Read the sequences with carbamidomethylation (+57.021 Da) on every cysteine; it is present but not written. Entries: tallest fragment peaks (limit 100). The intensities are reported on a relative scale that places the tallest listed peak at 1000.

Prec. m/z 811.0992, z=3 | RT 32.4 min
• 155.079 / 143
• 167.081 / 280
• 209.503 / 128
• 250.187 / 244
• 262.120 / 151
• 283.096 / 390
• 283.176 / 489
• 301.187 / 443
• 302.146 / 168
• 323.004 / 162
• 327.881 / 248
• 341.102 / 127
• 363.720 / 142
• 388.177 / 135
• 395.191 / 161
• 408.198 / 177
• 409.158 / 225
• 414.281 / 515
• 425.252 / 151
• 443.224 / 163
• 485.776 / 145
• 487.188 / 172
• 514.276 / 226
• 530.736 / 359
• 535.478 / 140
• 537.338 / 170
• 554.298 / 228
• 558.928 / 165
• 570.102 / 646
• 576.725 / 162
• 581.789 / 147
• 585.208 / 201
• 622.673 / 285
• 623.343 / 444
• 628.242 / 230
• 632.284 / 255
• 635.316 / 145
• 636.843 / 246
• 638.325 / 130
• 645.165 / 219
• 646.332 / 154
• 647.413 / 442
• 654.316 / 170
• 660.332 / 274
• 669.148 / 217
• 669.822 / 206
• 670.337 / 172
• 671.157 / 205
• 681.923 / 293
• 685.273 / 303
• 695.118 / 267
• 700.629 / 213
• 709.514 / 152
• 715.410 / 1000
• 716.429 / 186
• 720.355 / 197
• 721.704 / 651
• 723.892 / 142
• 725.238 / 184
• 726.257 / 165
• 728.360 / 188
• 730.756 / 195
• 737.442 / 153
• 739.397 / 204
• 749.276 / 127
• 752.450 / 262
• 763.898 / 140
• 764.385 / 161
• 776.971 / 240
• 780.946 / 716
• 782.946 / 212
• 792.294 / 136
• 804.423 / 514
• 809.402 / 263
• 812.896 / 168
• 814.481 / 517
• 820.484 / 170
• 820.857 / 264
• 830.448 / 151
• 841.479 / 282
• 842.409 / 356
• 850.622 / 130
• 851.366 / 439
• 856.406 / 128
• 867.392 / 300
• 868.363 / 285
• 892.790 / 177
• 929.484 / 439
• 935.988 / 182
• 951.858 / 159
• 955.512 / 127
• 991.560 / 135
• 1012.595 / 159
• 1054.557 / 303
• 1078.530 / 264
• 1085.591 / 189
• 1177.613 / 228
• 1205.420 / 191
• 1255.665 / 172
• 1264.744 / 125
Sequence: FCNAFNIPLVNLVDVPGFLPGK (60%)
Fragment ions: y3 at 301.187, y7 at 715.410, y8 at 814.481, y15 2+ at 782.946, b7 at 867.392, y3-H2O at 283.176

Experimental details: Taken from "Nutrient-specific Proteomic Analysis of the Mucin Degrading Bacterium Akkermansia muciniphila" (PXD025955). Material from Akkermansia muciniphila ATCC BAA-835 was analysed. The sample: strain: ATCC BAA-835; material: whole cells. Protein digestion was performed with trypsin.